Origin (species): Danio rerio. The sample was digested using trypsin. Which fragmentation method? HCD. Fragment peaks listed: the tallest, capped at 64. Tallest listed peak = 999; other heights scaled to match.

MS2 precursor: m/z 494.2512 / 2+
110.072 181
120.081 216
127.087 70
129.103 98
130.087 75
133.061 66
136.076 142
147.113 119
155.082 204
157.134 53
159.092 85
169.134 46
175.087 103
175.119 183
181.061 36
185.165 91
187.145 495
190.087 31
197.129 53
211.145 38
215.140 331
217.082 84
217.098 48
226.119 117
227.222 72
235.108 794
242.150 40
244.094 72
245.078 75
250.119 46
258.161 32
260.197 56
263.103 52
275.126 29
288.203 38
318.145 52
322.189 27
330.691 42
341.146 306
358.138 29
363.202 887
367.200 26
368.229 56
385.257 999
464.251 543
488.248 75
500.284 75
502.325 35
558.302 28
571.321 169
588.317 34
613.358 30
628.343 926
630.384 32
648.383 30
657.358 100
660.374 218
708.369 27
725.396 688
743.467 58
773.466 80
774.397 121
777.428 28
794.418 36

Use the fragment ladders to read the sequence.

Neutral precursor mass: 986.488 Da, from m/z 494.2512 at charge 2+.

The y ions, taken from the C-terminus, build up from water plus a proton (19.018):
y1 175.119: +156.101 = R
y2 288.203: +113.084 = L/I
y3 385.257: +97.054 = P
y4 500.284: +115.027 = D
y5 571.321: +71.037 = A
y6 628.343: +57.022 = G
y7 725.396: +97.053 = P
Intact peptide (MH+) less the final y ion: 262.10 = a gap that fits D + F, or M + M (order open)

Reading, N- to C-terminus: <gap 262.10>PGADPLR (unresolved stretches are given as masses). Leu and Ile weigh the same, so both are written L.

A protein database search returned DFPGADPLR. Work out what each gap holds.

262.10 Da is DF, whose residues add up to 262.095.
Peptide mass: 986.482 Da (calculated).

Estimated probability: 0.99
What each peak is:
385.26,y_3
628.34,y_6
363.20,y_7^2+
235.11,a_2
725.40,y_7
341.15,internal-PGAD
120.08,imm F
155.08,internal-PG
175.12,y_1
571.32,y_5
226.12,internal-PGA
500.28,y_4
244.09,internal-GAD
127.09,internal-PG-28
368.23,y_3-17
263.10,b_2
211.15,internal-PL
288.20,y_2
708.37,y_7-17